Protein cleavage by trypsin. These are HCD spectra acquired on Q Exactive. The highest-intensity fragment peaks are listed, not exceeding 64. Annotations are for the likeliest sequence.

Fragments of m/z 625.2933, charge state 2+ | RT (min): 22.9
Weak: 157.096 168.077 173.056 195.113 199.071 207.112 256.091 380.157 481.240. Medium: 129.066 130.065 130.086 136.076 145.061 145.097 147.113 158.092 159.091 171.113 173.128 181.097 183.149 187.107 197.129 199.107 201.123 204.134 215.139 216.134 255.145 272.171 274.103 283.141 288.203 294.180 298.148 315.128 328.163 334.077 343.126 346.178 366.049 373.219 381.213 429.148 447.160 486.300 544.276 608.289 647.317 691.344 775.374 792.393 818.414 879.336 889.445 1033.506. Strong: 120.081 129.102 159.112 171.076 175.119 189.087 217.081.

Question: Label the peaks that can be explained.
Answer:
| m/z | ion |
|---|---|
| 120.081 | immonium F |
| 129.102 | y1-H2O |
| 130.086 | y1-NH3 |
| 136.076 | immonium Y |
| 147.113 | y1 |
| 189.087 | a2 |
| 199.071 | b2-H2O |
| 217.081 | b2 |
| 256.091 | b3-H2O |
| 274.103 | b3 |
| 294.180 | y2 |
| 343.126 | b4-H2O |
| 346.178 | y5++ |
| 381.213 | y3 |
| 544.276 | y4 |
| 691.344 | y5 |
| 792.393 | y6 |
| 889.445 | y7 |
| 1033.506 | y9 |

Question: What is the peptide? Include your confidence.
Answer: TDGSPTFYSFK - 99%